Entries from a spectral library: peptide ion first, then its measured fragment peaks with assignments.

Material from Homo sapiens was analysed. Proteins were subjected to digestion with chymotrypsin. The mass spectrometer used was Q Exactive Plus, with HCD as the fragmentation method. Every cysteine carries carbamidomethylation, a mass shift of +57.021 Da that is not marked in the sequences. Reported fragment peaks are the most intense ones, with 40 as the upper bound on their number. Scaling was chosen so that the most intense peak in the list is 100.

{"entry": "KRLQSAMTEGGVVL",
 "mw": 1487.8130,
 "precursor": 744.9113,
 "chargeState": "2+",
 "masses": [110.071, 120.081, 129.102, 132.102, 136.075, 155.081, 165.054, 178.053, 182.081, 210.025, 214.118, 231.170, 263.139, 343.196, 514.778, 551.786, 566.301, 571.292, 580.297, 607.319, 615.834, 620.826, 629.831, 665.365, 670.356, 679.366, 684.407, 727.345, 729.351, 736.389, 815.456, 882.788, 883.122, 883.440, 916.490, 1045.538, 1102.570, 1159.589, 1230.659, 1258.656],
 "heights": [15, 37, 28, 7, 20, 11, 9, 10, 16, 15, 7, 44, 8, 16, 8, 10, 9, 16, 68, 8, 67, 19, 100, 11, 8, 32, 7, 7, 23, 8, 10, 12, 17, 7, 7, 14, 9, 31, 18, 49],
 "assignment": ["", "", "", "y1", "", "", "", "", "", "", "internal GGV", "y2", "", "", "", "b10++", "", "b11-H2O++", "b11++", "", "", "b12-H2O++", "b12++", "", "b13-H2O++", "b13++", "b6", "", "", "", "b7", "", "", "", "", "b9", "b10", "b11", "a12", "b12"]}
Est. probability: 0.99

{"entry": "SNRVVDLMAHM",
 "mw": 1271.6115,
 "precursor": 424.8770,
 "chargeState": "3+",
 "masses": [104.053, 110.071, 120.081, 129.102, 156.077, 166.086, 179.595, 181.108, 192.076, 201.123, 202.082, 206.618, 209.103, 215.102, 215.132, 256.152, 264.666, 269.106, 287.116, 340.142, 341.155, 342.225, 358.152, 358.183, 360.156, 429.256, 440.225, 457.251, 470.272, 489.194, 528.328, 540.257, 556.322, 568.254, 584.317, 602.278, 654.317, 671.346, 717.305, 784.427],
 "heights": [19, 73, 18, 8, 8, 8, 10, 10, 7, 22, 7, 15, 42, 9, 71, 14, 54, 15, 100, 29, 8, 6, 37, 46, 8, 21, 8, 78, 6, 54, 9, 8, 14, 11, 8, 19, 8, 90, 29, 13],
 "assignment": ["imm. M", "imm. H", "", "", "", "", "b3++", "internal AH-CO", "", "", "b2", "", "internal AH", "internal VD", "", "", "", "y2-H2O", "y2", "y3-H2O", "b3-NH3", "", "y3", "b3", "internal DLM", "a4", "b4-NH3", "b4", "internal RVVD", "y4", "a5", "", "b5", "", "", "y5", "b6-NH3", "b6", "y6", "b7"]}
Est. probability: 0.99

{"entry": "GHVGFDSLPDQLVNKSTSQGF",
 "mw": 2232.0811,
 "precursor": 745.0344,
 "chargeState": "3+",
 "masses": [101.071, 110.071, 120.081, 129.102, 136.076, 138.055, 166.086, 171.112, 173.128, 177.102, 182.081, 195.087, 201.123, 213.087, 215.138, 216.097, 219.114, 223.107, 230.113, 267.133, 294.155, 333.155, 341.145, 351.168, 454.228, 568.260, 577.264, 613.268, 682.291, 700.302, 785.394, 795.375, 813.385, 868.413, 889.437, 948.476, 967.484, 1153.525, 1174.565, 1266.617],
 "heights": [21, 20, 100, 44, 19, 11, 82, 11, 19, 19, 19, 40, 24, 31, 11, 19, 11, 51, 25, 13, 23, 15, 54, 13, 15, 11, 13, 16, 15, 24, 27, 42, 62, 32, 15, 13, 32, 24, 12, 12],
 "assignment": ["imm. Q", "imm. H", "imm. F", "", "", "", "y1", "", "internal SL-CO", "", "", "b2", "internal SL", "internal PD", "", "internal SQ", "", "y2", "", "", "b3", "y3-H2O", "internal PDQ", "y3", "internal LPDQ", "b11-H2O++", "b11++", "b6", "b7-H2O", "b7", "a8", "b8-H2O", "b8", "y8", "b17-H2O++", "", "y9", "b11", "", "b12"]}
Est. probability: 0.99

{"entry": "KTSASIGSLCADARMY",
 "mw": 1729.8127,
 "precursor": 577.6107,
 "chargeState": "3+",
 "masses": [110.071, 116.017, 120.081, 129.102, 133.043, 136.075, 159.091, 165.054, 173.128, 182.081, 187.144, 188.070, 201.123, 204.079, 205.098, 210.025, 219.149, 232.075, 247.143, 313.119, 347.101, 366.697, 400.236, 434.673, 443.680, 469.222, 475.251, 540.258, 570.321, 588.335, 645.355, 655.286, 696.370, 709.853, 714.376, 726.322, 732.387, 827.464, 845.470, 886.351],
 "heights": [6, 6, 17, 30, 56, 15, 22, 8, 13, 16, 8, 16, 7, 11, 12, 6, 18, 6, 11, 6, 6, 6, 10, 7, 20, 9, 14, 100, 8, 16, 20, 82, 6, 7, 45, 88, 50, 13, 26, 97],
 "assignment": ["", "", "", "", "imm. C(cam)", "imm. Y", "", "", "internal SI-CO", "y1", "", "", "internal SI", "internal CA-CO", "", "", "", "internal CA", "", "y2", "internal CAD", "b8++", "", "y7-H2O++", "y7++", "y3", "b5", "y4", "b6-H2O", "b6", "b7", "y5", "", "b14++", "b8-H2O", "y6", "b8", "b9-H2O", "b9", "y7"]}
Est. probability: 0.99